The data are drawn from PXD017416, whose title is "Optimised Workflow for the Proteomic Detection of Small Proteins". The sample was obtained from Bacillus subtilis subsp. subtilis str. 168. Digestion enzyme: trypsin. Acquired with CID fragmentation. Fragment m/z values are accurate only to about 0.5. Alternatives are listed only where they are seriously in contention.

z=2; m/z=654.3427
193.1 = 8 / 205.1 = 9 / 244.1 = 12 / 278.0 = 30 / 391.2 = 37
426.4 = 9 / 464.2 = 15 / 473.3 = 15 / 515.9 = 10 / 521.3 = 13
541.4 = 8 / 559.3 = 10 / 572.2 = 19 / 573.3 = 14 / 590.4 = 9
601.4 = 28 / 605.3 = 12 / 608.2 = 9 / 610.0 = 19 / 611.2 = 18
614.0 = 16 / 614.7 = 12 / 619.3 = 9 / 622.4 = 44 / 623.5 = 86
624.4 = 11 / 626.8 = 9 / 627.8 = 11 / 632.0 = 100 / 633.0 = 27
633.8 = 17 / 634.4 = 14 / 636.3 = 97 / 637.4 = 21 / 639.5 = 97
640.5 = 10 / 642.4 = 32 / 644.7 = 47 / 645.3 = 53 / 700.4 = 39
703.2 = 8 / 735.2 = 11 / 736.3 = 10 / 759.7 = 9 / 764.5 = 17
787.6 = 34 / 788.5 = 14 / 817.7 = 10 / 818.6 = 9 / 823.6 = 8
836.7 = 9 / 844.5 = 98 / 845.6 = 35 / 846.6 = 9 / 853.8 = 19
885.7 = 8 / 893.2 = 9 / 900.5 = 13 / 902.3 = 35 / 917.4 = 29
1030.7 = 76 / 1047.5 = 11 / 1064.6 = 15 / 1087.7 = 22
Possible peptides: {"[Carbamidomethyl]-YGWGSPLVFPK": 0.80}
Neutral mass: 1306.671 Da
Peaks accounted for:
244.1 y2
391.2 y3
700.4 y6
787.6 y7
844.5 y8
1030.7 y9
515.9 y9²⁺
1087.7 y10
278.0 b2
464.2 b3
521.3 b4
608.2 b5
917.4 b8
1064.6 b9
473.3 y4-NH3
193.1 a1
645.3 parent-H2O²⁺
788.5 y7 isotope
845.6 y8 isotope